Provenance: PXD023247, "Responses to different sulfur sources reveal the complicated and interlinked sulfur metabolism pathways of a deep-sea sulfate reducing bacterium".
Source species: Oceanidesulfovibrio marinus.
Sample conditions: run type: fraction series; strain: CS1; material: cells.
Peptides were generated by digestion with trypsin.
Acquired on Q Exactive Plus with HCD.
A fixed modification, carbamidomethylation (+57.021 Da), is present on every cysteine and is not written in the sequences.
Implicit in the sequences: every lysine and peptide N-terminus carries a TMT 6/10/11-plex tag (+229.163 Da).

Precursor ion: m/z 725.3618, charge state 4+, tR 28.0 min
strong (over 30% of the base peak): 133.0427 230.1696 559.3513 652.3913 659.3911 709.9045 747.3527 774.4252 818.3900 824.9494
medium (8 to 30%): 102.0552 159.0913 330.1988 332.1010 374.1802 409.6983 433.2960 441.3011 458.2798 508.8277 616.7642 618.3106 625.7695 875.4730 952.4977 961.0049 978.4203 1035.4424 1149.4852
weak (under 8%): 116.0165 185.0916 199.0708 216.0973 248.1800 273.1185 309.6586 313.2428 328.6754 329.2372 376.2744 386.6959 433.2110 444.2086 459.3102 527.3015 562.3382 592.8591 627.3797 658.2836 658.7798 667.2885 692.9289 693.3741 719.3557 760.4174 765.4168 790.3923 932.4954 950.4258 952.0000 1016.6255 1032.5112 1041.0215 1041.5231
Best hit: VECEACGNTTEDWTKPEGK (firm, 99%)
Mods: only the fixed ones
Formula: C114[13C]12H199N28[15N]3O42S2
Share of listed intensity explained: 84%
Bonds covered: 18 of 18
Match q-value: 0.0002
Protein: Uncharacterized protein (DQK91_04130, A0A6P1ZL79)
Fragment ions: 102.06 E immonium | 133.04 C(cam) immonium | 159.09 W immonium | 216.10 internal-NT | 230.17 whole tag | 273.12 internal-GNT | 329.24 b1 | 330.20 y4^2 | 332.10 internal-CGN | 376.27 y1 | 433.30 y2 | 441.30 internal-TK-H2O | 458.28 b2 | 459.31 internal-TK | 508.83 y5^2 | 559.35 y6^2 | 562.34 y3 | 618.31 b3 | 652.39 y7^2 | 659.39 y4 | 709.90 y8^2 | 719.36 a4 | 747.35 b4 | 760.42 internal-DWTK | 765.42 y9-H2O^2 | 774.43 y9^2 | 790.39 a5 | 818.39 b5 | 824.95 y10^2 | 875.47 y11^2 | 932.50 y12^2 | 950.43 a6 | 952.00 y13-H2O^2 | 952.50 y13-NH3^2 | 961.00 y13^2 | 978.42 b6 | 1032.51 y14-NH3^2 | 1035.44 b7 | 1041.02 y14^2 | 1041.52 y14^2+i | 1149.49 b8